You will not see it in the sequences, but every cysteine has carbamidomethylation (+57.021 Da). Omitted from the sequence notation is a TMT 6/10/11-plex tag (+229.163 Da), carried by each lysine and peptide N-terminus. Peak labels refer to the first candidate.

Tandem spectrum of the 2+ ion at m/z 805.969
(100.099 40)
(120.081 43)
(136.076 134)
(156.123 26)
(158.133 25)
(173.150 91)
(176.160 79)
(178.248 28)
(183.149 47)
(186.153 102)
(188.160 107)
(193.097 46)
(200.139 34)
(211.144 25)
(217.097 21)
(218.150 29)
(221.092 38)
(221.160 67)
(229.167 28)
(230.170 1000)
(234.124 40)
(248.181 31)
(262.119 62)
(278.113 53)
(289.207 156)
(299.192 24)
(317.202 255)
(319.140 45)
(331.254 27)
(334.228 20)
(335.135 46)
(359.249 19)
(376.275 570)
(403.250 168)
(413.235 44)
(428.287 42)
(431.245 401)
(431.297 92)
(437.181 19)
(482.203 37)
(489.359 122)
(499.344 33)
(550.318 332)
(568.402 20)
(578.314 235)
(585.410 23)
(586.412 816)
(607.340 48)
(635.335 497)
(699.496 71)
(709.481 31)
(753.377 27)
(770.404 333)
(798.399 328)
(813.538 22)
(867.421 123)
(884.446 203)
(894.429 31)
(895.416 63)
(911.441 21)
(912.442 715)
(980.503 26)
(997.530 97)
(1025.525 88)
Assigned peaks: 376.275 (y1 +K), 489.359 (y2 +L), 586.412 (y3 +P), 699.496 (y4 +I), 813.538 (y5 +N), 317.202 (b1 +S), 431.245 (b2 +N), 578.314 (b3 +F), 635.335 (b4 +G), 798.399 (b5 +Y), 912.442 (b6 +N), 1025.525 (b7 +I), 359.249 (y1-NH3), 568.402 (y3-H2O), 413.235 (b2-H2O), 894.429 (b6-H2O), 895.416 (b6-NH3), 289.207 (a1), 403.250 (a2), 550.318 (a3), 607.340 (a4), 770.404 (a5), 884.446 (a6), 997.530 (a7), 183.149 (internal IP-CO), 193.097 (internal GY-CO), 211.144 (internal IP), 221.092 (internal GY), 234.124 (internal NF-CO), 262.119 (internal NF), 278.113 (internal YN), 319.140 (internal NFG), 335.135 (internal GYN), 482.203 (internal NFGY), 120.081 (imm(F)), 136.076 (imm(Y)), 230.170 (intact tag)
Suggested sequence: SNFGYNIPLK (confidence 99%)
PTMs: only the fixed ones; Elemental formula: C70[13C]8H121N15[15N]2O19; Calculated monoisotopic mass: 1609.9234 Da; Intensity explained: 86%; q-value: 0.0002; Source protein: Proteasome subunit alpha type-3 (PSMA3, P25788); Protein's organism: Homo sapiens; Residues whose order the peaks leave open: none

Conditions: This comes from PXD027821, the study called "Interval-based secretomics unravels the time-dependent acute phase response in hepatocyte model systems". Organism(s): Homo sapiens. Sample details: material: secretome (cell culture supernatant). Protein digestion was performed with trypsin. MS used: Q Exactive.